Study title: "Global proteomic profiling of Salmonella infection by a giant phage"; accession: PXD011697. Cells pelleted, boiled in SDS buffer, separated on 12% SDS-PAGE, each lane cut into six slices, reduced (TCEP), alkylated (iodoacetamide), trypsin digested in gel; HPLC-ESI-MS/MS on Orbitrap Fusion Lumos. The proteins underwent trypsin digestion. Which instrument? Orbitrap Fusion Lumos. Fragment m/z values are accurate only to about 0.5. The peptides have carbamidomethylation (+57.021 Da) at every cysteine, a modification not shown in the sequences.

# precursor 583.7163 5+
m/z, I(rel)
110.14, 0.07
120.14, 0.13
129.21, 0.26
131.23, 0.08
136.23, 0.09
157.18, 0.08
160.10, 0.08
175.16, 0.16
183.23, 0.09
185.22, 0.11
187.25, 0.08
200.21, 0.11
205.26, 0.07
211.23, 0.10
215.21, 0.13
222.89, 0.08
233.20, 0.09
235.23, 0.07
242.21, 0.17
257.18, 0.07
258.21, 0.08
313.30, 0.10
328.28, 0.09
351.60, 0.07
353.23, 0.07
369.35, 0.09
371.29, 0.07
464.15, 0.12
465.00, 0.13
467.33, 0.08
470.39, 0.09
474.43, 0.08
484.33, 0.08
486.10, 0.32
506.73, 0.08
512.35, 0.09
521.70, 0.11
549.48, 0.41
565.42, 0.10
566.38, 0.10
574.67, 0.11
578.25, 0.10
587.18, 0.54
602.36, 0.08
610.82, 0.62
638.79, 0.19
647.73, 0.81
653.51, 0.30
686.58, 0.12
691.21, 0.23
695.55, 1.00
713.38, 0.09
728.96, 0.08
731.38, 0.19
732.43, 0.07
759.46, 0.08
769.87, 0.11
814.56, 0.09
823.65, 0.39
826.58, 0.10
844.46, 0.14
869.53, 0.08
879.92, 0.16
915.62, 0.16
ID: MTLQQEIIQALGAKPHINPEEEIRR
How sure: 99%
Next best: none
Molecular formula: C126H212N38O39S
Calculated monoisotopic mass: 2913.5495 Da
Error: -1.5 ppm
Matched intensity: 51%
Residues whose order the peaks leave open: M1-T2, L3-Q4, I8-Q9, G12-A13, K14-N18, P19-E20, I23-R24
Peaks accounted for: 110.14 is immonium H, 157.18 is y1-H2O, 175.16 is y1, 205.26 is a2, 215.21 is b2-H2O, 222.89 is y3^2, 233.20 is b2, 313.30 is y2-H2O, 328.28 is b3-H2O, 351.60 is y5^2, 465.00 is y7^2, 474.43 is b4, 506.73 is y12^3, 549.48 is y14^3, 587.18 is y15^3, 602.36 is b5, 610.82 is y16^3, 695.55 is b19^3 or y11^2, 713.38 is b6-H2O, 728.96 is y19^3, 731.38 is b6, 732.43 is b6+i, 759.46 is y12^2, 823.65 is y14^2, 844.46 is b7, 879.92 is y15^2, 915.62 is y16^2